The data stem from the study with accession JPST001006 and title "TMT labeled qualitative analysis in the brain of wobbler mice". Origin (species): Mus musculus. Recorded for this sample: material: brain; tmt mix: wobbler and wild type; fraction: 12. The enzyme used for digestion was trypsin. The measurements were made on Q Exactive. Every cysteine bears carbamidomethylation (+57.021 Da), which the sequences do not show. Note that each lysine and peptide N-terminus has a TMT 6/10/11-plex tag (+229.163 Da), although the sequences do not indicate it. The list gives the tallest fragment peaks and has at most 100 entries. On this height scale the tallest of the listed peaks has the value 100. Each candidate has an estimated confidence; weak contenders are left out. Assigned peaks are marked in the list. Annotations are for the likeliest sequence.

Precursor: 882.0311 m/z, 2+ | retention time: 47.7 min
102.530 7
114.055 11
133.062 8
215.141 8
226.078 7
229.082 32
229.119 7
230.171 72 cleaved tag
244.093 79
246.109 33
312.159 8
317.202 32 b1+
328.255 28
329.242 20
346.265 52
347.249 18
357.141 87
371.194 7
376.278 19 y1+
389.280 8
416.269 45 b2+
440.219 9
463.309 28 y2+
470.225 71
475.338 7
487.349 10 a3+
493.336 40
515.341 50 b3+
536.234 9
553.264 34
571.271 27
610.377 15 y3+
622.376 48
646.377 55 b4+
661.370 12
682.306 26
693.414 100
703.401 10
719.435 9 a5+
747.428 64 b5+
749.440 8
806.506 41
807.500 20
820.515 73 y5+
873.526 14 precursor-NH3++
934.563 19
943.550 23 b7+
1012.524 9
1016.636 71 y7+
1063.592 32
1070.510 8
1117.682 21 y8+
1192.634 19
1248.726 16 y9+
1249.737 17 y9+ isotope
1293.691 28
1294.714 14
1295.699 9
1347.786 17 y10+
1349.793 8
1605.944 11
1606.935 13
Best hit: SVVMTPVPLFSK
Match confidence: 0.99
Other contenders: none in contention
Modified residues: only the fixed ones
Elemental formula: C77[13C]8H141N15[15N]2O20S
Calculated monoisotopic mass: 1762.0469 Da
Matched intensity: 38%
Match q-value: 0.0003
Source protein: Cyclin-G-associated kinase (Gak, Q99KY4)
Location: 577-588
Protein's organism: Mus musculus
Measured neutral mass: 1762.048 Da
Order not shown by the fragments: P6-V7, P8-L9